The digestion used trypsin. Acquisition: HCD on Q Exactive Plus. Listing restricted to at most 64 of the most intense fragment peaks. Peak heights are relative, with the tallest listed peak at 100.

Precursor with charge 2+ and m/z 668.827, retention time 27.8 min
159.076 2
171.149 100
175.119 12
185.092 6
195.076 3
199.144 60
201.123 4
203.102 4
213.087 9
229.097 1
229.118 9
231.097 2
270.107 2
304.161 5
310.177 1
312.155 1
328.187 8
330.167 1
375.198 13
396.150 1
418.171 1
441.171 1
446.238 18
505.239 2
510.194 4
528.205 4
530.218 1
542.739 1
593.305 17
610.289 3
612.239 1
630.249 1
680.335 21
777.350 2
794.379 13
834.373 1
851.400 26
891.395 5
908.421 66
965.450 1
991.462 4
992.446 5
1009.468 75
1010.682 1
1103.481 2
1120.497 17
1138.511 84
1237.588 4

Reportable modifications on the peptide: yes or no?
No.

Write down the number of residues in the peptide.
13 residues long.

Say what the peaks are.
171.149 = a2; 1138.511 = y11; 1009.468 = y10; 908.421 = y9; 199.144 = b2; 851.400 = y8; 680.335 = y6; 446.238 = y4; 593.305 = y5; 1120.497 = y11-H2O; 375.198 = y3; 794.379 = y7; 175.119 = y1; 229.118 = int. VE; 213.087 = int. ET-H2O; 328.187 = b3; 992.446 = y10-NH3; 891.395 = y9-NH3; 304.161 = y2; 201.123 = int. VE-CO; 203.102 = int. ET-CO; 991.462 = y10-H2O; 1237.588 = y12; 610.289 = y12-H2O^2+; 231.097 = int. ET; 505.239 = y10^2+; 777.350 = y7-NH3; 159.076 = int. TG; 834.373 = y8-NH3; 312.155 = int. VET-H2O; 330.167 = int. VET; 310.177 = b3-H2O

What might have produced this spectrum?
1) VVETGGNSFAAER, high, 99%

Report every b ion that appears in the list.
b2 and b3.

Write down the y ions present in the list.
y1, y2, y3, y4, y5, y6, y7, y8, y9, y10, y11 and y12.